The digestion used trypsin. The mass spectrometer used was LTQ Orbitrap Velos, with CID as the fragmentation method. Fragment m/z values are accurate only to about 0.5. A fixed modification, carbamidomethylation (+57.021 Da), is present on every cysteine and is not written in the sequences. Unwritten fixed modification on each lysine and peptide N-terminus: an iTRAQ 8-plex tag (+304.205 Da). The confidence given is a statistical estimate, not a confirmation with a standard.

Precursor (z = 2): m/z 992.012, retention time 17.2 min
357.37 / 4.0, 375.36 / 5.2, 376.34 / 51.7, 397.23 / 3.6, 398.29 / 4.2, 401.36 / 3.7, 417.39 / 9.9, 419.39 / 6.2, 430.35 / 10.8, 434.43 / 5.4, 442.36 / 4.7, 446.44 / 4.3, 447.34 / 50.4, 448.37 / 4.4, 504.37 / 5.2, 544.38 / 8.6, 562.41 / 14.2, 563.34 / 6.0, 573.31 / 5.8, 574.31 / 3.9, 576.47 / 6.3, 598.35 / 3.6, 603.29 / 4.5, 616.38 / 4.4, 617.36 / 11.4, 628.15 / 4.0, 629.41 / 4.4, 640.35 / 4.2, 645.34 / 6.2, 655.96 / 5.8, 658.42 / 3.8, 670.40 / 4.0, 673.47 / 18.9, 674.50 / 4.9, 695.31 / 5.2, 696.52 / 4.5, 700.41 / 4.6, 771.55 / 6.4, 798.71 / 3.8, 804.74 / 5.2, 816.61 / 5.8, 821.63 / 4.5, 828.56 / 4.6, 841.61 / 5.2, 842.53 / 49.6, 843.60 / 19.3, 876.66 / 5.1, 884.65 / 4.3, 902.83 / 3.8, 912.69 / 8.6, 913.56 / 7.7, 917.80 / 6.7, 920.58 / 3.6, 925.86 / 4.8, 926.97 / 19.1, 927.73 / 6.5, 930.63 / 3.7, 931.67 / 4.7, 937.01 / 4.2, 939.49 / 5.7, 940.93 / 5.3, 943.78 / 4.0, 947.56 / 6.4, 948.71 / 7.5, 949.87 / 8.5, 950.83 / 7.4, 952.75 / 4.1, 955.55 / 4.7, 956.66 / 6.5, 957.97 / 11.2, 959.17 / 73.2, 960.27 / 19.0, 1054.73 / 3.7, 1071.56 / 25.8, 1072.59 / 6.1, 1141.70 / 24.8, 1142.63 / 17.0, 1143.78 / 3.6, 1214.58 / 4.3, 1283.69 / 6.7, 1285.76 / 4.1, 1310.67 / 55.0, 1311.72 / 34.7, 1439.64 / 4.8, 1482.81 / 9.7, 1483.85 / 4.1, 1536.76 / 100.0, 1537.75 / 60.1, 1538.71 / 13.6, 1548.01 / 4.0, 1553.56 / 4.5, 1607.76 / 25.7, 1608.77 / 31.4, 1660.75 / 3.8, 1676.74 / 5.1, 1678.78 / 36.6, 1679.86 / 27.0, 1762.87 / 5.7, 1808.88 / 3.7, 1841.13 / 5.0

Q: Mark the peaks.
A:
  376.34 b1
  419.39 a2
  430.35 y4
  447.34 b2
  448.37 b2+i
  544.38 b3
  629.41 y6
  655.96 y15^2
  673.47 b4
  674.50 b4+i
  700.41 y7
  771.55 y8
  841.61 b6
  842.53 y9
  843.60 y9+i
  884.65 a7
  912.69 b7
  939.49 y10-H2O
  1071.56 y12
  1072.59 y12+i
  1141.70 b10
  1142.63 y13
  1143.78 y13+i
  1283.69 b12
  1310.67 y15
  1311.72 y15+i
  1482.81 b14
  1483.85 b14+i
  1536.76 y17
  1537.75 y17+i
  1607.76 y18
  1608.77 y18+i
  1808.88 b18

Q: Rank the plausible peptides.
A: AAPEPAAGGDAAAQAPSAR [0.99]

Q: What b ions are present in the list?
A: b1, b2, b3, b4, b6, b7, b10, b12, b14 and b18.

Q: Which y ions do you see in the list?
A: y4, y6, y7, y8, y9, y12, y13, y15, y17 and y18.

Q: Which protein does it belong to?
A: Cardiolipin synthase (CMP-forming) (Crls1, Q5U2V5, Rattus norvegicus), residues 75 to 93.